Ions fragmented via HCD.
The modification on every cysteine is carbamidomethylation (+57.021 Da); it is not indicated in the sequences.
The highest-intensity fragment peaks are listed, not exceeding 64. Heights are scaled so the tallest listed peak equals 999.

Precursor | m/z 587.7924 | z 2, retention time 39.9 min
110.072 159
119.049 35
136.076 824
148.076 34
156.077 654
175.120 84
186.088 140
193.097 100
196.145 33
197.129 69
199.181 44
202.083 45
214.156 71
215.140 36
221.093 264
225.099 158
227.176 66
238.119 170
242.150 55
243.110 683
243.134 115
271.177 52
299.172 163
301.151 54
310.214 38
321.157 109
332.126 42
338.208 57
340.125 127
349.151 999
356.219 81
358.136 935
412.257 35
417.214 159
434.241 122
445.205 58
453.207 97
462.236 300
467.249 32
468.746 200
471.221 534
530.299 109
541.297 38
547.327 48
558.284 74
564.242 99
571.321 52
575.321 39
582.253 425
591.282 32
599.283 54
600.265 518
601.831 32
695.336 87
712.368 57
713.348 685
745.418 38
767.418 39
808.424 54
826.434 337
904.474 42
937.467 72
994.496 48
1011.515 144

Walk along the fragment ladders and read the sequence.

Neutral mass 1173.570 Da (precursor m/z 587.7924, 2+).

Reading the y ions from the C-terminus, with water plus a proton (19.018) as the start:
y1 156.077: +137.059 = H
y2 243.110: +87.033 = S
y3 358.136: +115.026 = a gap consistent with D
y4 471.221: +113.085 = L/I
y5 600.265: +129.044 = E
y6 713.348: +113.083 = L/I
y7 826.434: +113.086 = L/I
y9 1011.515: +185.081 = a gap, perhaps A + N, or G + Q
Going from the last y ion to the whole peptide (MH+): 163.06 = Y

The b series goes from the N-terminus, and its starting value is a proton (1.007):
b2 221.093: +220.086 = a gap, perhaps G + Y
b3 349.151: +128.058 = Q
b4 462.236: +113.085 = L/I
b5 575.321: +113.085 = L/I

Between the cleavages of b 221.093 and y 1011.515, by the precursor mass: 57.02 = G

So far the sequence reads YGQLLEL<115.026>SH, with masses in place of the unread parts. L = Leu or Ile.

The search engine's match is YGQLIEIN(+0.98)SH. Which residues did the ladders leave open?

- N(+0.98): calculated 115.027, observed 115.026
The peptide's calculated mass is 1173.567 Da.

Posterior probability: 99%
Labelled peaks: 156.077 y1, 243.110 y2, 358.136 y3, 471.221 y4, 600.265 y5, 713.348 y6, 826.434 y7, 1011.515 y9, 221.093 b2, 349.151 b3, 462.236 b4, 575.321 b5, 225.099 y2-H2O, 340.125 y3-H2O, 453.207 y4-H2O, 582.253 y5-H2O, 695.336 y6-H2O, 808.424 y7-H2O, 937.467 y8-NH3, 468.746 y8-H2O^2, 994.496 y9-NH3, 332.126 b3-NH3, 445.205 b4-NH3, 193.097 a2, 321.157 a3, 434.241 a4, 547.327 a5, 186.088 GQ internal, 199.181 LI-CO internal, 214.156 QL-CO internal, 215.140 IE-CO internal, 227.176 LI internal, 242.150 QL internal, 243.134 IE internal, 299.172 GQL internal, 338.208 LIE-H2O internal, 356.219 LIE internal, 412.257 GQLI internal, 110.072 immonium H, 136.076 immonium Y